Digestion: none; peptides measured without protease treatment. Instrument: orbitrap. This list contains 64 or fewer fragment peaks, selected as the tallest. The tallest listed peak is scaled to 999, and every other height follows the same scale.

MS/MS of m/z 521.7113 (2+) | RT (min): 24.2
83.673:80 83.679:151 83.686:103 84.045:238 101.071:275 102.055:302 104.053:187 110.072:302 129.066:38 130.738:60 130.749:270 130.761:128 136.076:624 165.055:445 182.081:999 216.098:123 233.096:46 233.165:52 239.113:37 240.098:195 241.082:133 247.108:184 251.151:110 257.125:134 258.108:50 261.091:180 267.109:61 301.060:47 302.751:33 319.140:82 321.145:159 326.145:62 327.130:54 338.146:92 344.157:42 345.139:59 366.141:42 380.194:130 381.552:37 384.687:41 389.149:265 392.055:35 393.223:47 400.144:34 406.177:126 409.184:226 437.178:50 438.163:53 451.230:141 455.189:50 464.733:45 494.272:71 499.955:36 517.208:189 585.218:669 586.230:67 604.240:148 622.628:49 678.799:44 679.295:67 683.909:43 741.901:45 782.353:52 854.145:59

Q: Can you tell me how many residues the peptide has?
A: Its length is 8 residues.

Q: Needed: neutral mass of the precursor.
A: It comes to 1041.408 Da, via (m/z − 1.00728) × 2.

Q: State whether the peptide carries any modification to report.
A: None to report.

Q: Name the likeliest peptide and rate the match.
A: MEQQSQEY
ID confidence: 98%

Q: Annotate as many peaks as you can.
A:
y1: 182.08
b2: 261.09
b3: 389.15
b4: 517.21
b5: 604.24
b5-18: 586.23
a2: 233.10
int QQS-18: 326.15
int SQE-18: 327.13
int QQS: 344.16
int SQE: 345.14
imm(E-18): 84.05
imm(Q): 101.07
imm(E): 102.06
imm(M): 104.05
imm(Y): 136.08

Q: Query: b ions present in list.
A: b2, b3, b4 and b5.

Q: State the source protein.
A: Keratin, type I cytoskeletal 16 (KRT16, P08779), residues 393 to 400.

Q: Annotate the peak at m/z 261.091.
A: The signal at m/z 261.091 corresponds to b2, namely the first 2 residues (ME), charge 1+.